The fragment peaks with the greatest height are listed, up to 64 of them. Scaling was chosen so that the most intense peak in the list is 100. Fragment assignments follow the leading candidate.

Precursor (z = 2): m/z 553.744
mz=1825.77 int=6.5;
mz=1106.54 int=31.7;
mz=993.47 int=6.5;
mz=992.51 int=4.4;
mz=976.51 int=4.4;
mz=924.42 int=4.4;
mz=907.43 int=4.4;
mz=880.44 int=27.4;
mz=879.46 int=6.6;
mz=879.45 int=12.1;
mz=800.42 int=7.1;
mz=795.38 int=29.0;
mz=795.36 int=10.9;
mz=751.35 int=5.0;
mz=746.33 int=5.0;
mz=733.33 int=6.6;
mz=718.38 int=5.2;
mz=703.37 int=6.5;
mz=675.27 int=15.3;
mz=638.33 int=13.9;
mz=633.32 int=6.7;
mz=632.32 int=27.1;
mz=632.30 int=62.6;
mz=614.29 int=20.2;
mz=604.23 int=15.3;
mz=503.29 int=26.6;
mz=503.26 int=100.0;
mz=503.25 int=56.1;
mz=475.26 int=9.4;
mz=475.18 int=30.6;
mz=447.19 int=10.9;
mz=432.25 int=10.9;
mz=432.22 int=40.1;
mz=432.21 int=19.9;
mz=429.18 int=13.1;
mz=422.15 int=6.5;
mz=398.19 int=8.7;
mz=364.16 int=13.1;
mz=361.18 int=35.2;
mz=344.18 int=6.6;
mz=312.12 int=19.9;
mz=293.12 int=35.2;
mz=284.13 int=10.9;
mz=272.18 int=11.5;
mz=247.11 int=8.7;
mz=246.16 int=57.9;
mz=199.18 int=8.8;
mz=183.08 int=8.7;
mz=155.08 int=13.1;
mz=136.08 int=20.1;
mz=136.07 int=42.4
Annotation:
  136.07 imm(Y)
  155.08 a2+
  183.08 b2+
  246.16 y2+
  284.13 a3+
  293.12 internal EY
  312.12 b3+
  361.18 y3+
  398.19 y7++
  432.22 y4+
  447.19 a4+
  475.18 b4+
  503.26 y5+
  604.23 b5+
  614.29 y6-H2O+
  632.30 y6+
  675.27 b6+
  795.36 y7+
  924.42 y8+
Likeliest peptide: [Gln->pyro-Glu]-QAEYEAADAR
Reliability: very high, 99%
Alternative assignments: none in contention
Mods: cyclisation to pyroglutamate on the N-terminus; Calculated monoisotopic mass: 1105.4676 Da; Backbone bonds with an ion: 7 of 9; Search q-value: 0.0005; Stretches of unproven order: Q1-A2, A9-R10

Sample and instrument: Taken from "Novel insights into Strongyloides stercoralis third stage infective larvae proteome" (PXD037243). The origin of the sample is Strongyloides stercoralis. Sample conditions: material: infective third-stage larvae (iL3); time: 3 days agar plate culture; extract: RapiGest SF in TEAB lysate, tryptic digest. The protein sample was treated with trypsin for digestion. Acquisition was done on TripleTOF 5600.